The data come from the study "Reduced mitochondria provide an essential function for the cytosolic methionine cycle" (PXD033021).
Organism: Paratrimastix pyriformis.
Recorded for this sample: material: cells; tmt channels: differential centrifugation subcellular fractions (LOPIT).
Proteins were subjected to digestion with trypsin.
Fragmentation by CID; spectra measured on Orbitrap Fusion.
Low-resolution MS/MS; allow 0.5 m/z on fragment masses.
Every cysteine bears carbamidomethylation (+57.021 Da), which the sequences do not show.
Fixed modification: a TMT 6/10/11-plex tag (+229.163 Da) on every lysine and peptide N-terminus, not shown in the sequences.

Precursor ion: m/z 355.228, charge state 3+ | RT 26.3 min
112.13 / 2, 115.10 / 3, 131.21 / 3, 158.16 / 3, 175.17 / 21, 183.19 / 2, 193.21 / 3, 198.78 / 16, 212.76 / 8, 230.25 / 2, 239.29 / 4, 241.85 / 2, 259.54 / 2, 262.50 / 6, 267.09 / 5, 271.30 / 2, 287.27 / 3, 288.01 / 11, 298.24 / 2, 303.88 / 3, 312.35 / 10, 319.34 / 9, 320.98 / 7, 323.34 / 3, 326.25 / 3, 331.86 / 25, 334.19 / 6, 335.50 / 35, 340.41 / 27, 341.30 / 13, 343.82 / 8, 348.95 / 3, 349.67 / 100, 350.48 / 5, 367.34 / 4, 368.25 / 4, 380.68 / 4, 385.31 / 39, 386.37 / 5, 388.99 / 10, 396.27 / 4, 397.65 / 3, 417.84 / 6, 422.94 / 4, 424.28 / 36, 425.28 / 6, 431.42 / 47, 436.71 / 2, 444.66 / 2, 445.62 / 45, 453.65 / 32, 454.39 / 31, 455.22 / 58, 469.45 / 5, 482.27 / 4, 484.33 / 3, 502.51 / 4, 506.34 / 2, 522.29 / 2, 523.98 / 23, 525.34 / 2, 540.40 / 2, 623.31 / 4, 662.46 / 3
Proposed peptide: GHVRPIR
Est. probability: 0.99
Formula: C44[13C]4H83N16[15N]O10; Intensity explained: 42%; Cleavages seen: 5 of 6; Species: Paratrimastix pyriformis
Fragment matches:
m/z 175.17: y1
m/z 212.76: b2²⁺
m/z 287.27: b1
m/z 288.01: y2
m/z 340.41: b4²⁺
m/z 349.67: parent-H2O³⁺
m/z 385.31: y3
m/z 386.37: y3 M+1
m/z 388.99: b5²⁺
m/z 396.27: a2
m/z 424.28: b2
m/z 425.28: b2 M+1
m/z 445.62: b6²⁺